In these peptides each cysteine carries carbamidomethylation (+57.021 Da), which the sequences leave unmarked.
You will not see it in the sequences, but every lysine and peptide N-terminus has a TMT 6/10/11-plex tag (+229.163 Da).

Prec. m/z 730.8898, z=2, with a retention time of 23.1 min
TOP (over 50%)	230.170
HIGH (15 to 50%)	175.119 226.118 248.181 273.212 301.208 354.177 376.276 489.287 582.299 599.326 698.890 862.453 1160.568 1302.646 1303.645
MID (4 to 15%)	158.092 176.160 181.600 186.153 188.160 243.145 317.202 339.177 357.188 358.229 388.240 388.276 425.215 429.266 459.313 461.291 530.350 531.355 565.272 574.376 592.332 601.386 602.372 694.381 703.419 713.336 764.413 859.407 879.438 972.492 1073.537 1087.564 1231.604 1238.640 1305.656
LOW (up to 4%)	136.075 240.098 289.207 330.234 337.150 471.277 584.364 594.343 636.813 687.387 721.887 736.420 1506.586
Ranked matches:
1. ASTIEMPQQAR | almost certain, 99%
Explained intensity: 55%; Bond coverage: 7 of 10; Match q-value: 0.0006; Protein: Phospholamban (Pln, P61016); Neutral mass: 1459.765 Da
Ion assignments:
- y1, 175.119
- y5, 599.326
- y7, 859.407
- y8, 972.492
- y9, 1073.537
- y10, 1160.568
- b1, 301.208
- b2, 388.240
- b3, 489.287
- b4, 602.372
- b6, 862.453
- b8, 1087.564
- y1-NH3, 158.092
- y3-NH3, 357.188
- y5-NH3, 582.299
- y6-NH3, 713.336
- b3-H2O, 471.277
- b4-H2O, 584.364
- a1, 273.212
- a3, 461.291
- a4, 574.376
- prec-H2O++, 721.887
- internal PQQ, 354.177
- internal PQQA, 425.215
- tag ion, 230.170

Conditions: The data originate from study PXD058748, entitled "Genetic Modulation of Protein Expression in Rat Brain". This sample is of Rattus norvegicus origin. Proteolytic enzyme: trypsin. The instrument in this experiment was Orbitrap Fusion; ions were fragmented by HCD.